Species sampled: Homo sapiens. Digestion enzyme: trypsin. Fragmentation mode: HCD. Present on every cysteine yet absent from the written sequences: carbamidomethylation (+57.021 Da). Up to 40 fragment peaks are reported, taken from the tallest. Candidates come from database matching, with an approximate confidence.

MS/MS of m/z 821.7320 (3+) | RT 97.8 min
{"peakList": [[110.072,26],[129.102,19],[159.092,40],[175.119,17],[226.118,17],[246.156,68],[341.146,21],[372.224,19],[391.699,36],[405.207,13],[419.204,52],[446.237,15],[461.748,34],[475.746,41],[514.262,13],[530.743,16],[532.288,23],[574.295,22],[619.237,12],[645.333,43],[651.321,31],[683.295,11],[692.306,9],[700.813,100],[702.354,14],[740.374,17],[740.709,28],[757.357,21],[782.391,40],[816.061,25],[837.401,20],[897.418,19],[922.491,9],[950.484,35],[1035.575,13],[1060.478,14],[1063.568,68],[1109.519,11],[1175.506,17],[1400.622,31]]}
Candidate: DEIRHWILPQDYDHAQAEAR, probability 99%
Mods: none
Calculated mass: 2462.1727 Da
Share of listed intensity explained: 91%
Source protein: Reticulocalbin-1 (RCN1, Q15293)
Precursor neutral mass: 2462.174 Da
Residues the ladder does not order: D1-E2, I3-R4, P9-Q10, A17-E18
What each peak is: 110.072: imm H, 159.092: imm W, 175.119: y1, 226.118: internal PQ, 246.156: y2, 341.146: internal PQD, 391.699: y7(2+), 419.204: b6(2+), 446.237: y4, 475.746: b7(2+), 514.262: b4, 530.743: y9(2+), 532.288: b8(2+), 574.295: y5, 619.237: internal PQDYD, 645.333: y6, 651.321: b5, 692.306: y12-17(2+), 700.813: y12(2+), 702.354: b11(2+), 740.374: y18(3+), 740.709: y18(3+) isotope, 757.357: y13(2+), 782.391: y7, 816.061: parent-17(3+), 837.401: b6, 897.418: y8, 922.491: a7, 950.484: b7, 1035.575: a8, 1060.478: y9, 1063.568: b8, 1109.519: b18(2+), 1175.506: y10, 1400.622: y12